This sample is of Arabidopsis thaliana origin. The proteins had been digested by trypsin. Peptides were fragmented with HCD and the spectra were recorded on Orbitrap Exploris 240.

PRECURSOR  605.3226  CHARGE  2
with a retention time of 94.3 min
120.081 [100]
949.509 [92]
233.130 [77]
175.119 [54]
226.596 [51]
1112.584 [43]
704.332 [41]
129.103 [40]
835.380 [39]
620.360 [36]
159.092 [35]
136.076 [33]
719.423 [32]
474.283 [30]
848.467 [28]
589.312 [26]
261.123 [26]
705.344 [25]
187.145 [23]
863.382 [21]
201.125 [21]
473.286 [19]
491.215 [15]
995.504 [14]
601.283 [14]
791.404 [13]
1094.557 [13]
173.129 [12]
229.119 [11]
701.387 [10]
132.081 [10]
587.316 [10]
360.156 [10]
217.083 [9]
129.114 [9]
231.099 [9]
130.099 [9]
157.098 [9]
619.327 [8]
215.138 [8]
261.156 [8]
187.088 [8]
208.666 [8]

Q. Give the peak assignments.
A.
175.12 → y1
473.29 → y4
620.36 → y5
719.42 → y6
848.47 → y7
949.51 → y8
1112.58 → y9
261.12 → b2
491.22 → b4
1094.56 → y9-H2O
233.13 → a2
201.13 → int. EV-CO
229.12 → int. EV
231.10 → int. TE
120.08 → imm F
129.11 → imm R
136.08 → imm Y

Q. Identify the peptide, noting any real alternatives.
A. PYTEVFGIQR
Reliability: 0.99

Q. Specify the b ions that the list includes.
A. b2 and b4.

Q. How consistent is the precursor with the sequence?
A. Calculated m/z: 605.3168; error: +9.6 ppm.